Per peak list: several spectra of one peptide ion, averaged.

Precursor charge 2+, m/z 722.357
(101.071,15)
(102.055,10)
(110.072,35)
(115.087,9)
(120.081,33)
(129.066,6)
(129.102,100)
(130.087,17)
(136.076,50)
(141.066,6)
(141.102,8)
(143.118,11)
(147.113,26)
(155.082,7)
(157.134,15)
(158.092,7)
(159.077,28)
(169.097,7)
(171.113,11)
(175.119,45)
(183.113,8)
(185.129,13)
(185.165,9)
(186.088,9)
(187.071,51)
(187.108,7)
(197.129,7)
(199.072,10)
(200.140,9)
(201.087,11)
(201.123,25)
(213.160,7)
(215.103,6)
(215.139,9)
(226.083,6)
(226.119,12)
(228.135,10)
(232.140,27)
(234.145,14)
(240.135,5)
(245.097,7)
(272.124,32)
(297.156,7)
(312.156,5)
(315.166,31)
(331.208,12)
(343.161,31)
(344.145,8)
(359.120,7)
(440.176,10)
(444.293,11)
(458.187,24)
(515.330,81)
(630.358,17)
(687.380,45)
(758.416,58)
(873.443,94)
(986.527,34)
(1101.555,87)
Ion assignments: y1 +R at 175.12; y2 +G at 232.14; y3 +V at 331.21; y4 +L at 444.29; y5 +A at 515.33; y6 +N[+0.9840] at 630.36; y7 +G at 687.38; y8 +A at 758.42; y9 +D at 873.44; y10 +I at 986.53; y11 +D at 1101.56; b2 +DA at 187.07; b4 +GV at 343.16; b5 +D at 458.19; y1-NH3 at 158.09; b3-H2O at 226.08; b5-H2O at 440.18; a2 at 159.08; a4 at 315.17; internal AG-CO at 101.07; internal AG at 129.07; internal AL-CO at 157.13; internal AL at 185.13; internal LV-CO at 185.17; internal VD-CO at 187.11; internal LV at 213.16; internal VD at 215.10; internal AGV at 228.14; internal GVD at 272.12; internal DID at 344.15; internal DAGN[+0.9840] at 359.12
Suggested sequence: DAGVDIDAGN[+0.9840]ALVGR, 0.99
Elemental formula: C59H98N18O24 | Monoisotopic mass: 1442.7001 Da | Explained intensity: 64% | Backbone bonds with an ion: 12 of 14 | Organism: Escherichia coli

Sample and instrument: Sample source (organism): Escherichia coli. The data were collected using HCD fragmentation.